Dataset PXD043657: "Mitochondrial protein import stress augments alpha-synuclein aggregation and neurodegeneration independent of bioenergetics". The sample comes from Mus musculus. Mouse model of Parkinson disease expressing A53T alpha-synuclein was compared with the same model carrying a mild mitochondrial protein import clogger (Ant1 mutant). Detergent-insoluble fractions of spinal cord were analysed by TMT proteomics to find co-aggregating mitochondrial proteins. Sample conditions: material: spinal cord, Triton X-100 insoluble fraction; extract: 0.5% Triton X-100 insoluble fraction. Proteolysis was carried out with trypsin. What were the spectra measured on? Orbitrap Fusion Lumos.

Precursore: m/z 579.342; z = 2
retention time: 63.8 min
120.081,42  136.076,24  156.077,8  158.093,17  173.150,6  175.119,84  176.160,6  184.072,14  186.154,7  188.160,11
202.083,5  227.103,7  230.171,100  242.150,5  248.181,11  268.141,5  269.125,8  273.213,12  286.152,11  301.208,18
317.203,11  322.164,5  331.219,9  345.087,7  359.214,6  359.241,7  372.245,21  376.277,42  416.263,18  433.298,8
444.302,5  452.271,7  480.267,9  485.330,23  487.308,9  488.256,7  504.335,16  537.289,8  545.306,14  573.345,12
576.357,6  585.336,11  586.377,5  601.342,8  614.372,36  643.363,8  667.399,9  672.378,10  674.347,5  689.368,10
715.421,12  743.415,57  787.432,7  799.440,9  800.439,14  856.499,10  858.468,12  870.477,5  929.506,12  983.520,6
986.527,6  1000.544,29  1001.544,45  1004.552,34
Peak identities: 175.119 y1 | 359.241 y3 | 585.336 y5 | 331.219 b1 | 444.302 b2 | 573.345 b3 | 799.440 b5 | 870.477 b6 | 158.093 y1-NH3 | 230.171 intact tag
Best candidate: (tmt)-TIEPEALR
Estimated confidence: firm
Monoisotopic mass: 1156.6655 Da
Backbone bonds with an ion: 6 of 7
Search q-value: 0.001
Taxon: Mus musculus
Residues whose order the peaks leave open: P4-E5
Apparently also in the isolation window: (tmt)-AALEELQR, 2+, precursor 579.84. Ions: 372.245 b2 | 416.263 y3 | 485.330 b3 | 545.306 y4 | 614.372 b4 | 674.347 y5 | 743.415 b5 | 787.432 y6 | 856.499 b6 | 858.468 y7